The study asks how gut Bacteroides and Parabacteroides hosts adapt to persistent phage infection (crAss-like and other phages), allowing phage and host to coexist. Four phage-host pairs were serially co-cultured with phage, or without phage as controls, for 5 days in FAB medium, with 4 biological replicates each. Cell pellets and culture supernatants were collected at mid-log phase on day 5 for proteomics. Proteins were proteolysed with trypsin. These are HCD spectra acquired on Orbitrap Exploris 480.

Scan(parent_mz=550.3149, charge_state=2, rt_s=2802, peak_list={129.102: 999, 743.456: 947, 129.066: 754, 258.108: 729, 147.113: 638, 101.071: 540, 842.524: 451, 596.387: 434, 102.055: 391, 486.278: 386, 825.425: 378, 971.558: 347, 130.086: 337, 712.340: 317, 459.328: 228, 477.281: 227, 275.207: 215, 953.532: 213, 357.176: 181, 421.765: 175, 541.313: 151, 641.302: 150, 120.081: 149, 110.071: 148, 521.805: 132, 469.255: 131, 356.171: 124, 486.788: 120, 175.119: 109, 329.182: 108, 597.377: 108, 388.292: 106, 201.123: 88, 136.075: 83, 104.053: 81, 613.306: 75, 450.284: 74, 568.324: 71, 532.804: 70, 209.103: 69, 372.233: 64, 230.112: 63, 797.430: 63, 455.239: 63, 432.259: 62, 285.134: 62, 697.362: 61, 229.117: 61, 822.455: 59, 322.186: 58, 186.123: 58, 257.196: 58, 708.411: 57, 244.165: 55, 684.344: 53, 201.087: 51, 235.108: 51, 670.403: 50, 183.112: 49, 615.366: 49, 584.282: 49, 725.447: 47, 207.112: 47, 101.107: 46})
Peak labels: 129.102: y1-H2O, 743.456: y6, 129.066: b2, 258.108: b3, 147.113: y1, 101.071: a2, 842.524: y7, 596.387: y5, 102.055: E immonium, 825.425: b8, 971.558: y8, 130.086: y1-NH3, 712.340: b7, 459.328: y4, 477.281: y8-H2O++, 275.207: y2, 357.176: b4, 421.765: y7++, 541.313: precursor-H2O++, 641.302: b6, 120.081: F immonium, 110.071: H immonium, 521.805: y9++, 469.255: int. FHAL, 356.171: int. FHA, 329.182: a4, 388.292: y3, 201.123: int. EV-CO, 613.306: a6, 450.284: int. HALK, 209.103: int. HA, 372.233: y6++, 230.112: a3, 797.430: a8, 455.239: int. VFHA, 285.134: int. FH, 229.117: int. EV, 322.186: int. HAL, 257.196: y2-H2O, 684.344: a7, 201.087: int. AE, 101.107: K immonium
Candidate: GAEVFHALKK
ID confidence: almost certain
PTMs: none; Error: -3.0 ppm; Backbone bonds with an ion: 9 of 9; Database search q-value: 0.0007; Measured neutral mass: 1098.615 Da; Residues the ladder does not order: none